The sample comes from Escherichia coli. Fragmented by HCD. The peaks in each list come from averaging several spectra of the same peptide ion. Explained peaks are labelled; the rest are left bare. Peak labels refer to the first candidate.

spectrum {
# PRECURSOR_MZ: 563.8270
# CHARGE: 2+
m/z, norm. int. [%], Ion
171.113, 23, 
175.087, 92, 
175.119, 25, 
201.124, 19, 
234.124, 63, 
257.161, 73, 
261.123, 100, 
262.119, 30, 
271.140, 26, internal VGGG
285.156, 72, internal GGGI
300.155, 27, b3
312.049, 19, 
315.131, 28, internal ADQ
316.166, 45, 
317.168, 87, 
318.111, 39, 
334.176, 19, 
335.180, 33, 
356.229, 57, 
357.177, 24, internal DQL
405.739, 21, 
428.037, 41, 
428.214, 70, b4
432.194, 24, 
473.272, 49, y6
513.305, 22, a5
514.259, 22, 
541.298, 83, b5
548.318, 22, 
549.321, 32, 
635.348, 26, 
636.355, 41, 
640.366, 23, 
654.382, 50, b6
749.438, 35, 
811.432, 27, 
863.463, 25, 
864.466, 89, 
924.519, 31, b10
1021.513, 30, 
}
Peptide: IADQLIVGGGIA
Conf.: very likely
PTMs: none; Elemental formula: C50H87N13O16; Explained intensity: 29%; Organism: Escherichia coli; Order taken from the database: I1-D3, V7-G10, I11-A12